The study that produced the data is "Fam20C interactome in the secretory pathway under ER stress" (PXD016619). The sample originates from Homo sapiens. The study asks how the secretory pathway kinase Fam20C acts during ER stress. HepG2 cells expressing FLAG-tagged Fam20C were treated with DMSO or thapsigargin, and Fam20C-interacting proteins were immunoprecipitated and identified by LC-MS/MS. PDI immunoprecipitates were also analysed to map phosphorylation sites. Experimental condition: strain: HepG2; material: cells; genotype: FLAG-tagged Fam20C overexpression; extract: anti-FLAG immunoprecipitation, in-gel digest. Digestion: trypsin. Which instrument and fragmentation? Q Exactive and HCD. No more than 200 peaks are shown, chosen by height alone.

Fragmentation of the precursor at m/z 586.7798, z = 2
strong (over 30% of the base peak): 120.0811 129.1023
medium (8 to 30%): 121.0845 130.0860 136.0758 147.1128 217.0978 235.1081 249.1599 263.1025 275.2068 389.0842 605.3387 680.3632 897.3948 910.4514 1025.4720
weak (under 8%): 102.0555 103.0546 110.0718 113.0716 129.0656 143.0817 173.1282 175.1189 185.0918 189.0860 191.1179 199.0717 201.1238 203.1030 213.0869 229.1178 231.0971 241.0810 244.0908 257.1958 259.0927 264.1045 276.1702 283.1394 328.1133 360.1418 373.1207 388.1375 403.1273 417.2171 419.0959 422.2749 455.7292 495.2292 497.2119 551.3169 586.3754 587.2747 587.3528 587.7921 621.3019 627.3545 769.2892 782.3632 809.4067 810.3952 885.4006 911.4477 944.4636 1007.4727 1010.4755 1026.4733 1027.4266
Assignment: FDTEEEFKK, 0.99
Modified residues: none | Formula: C53H77N11O19 | Precursor mass error: +4.5 ppm | Explained intensity: 61% | Bond coverage: 8 of 8 | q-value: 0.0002 | Protein: Arginine--tRNA ligase, cytoplasmic (RARS1, P54136) | Position in protein: 280-288 | Measured neutral mass: 1171.545 Da | Residues whose order the peaks leave open: none
Annotated peaks:
imm E	102.0555
imm F	120.0811
imm F isotope	121.0845
y1-H2O+	129.1023
y1-NH3+	130.0860
y1+	147.1128
TE-CO internal	203.1030
TE-H2O internal	213.0869
TE internal	231.0971
a2+	235.1081
EE-H2O internal	241.0810
y2-H2O+	257.1958
EE internal	259.0927
b2+	263.1025
b2+ isotope	264.1045
y2+	275.2068
FK internal	276.1702
TEE internal	360.1418
EEE internal	388.1375
y3+	422.2749
y7++	455.7292
y4+	551.3169
y5+	680.3632
y6+	809.4067
y7+	910.4514
y7+ isotope	911.4477
y8-H2O+	1007.4727
y8+	1025.4720
y8+ isotope	1026.4733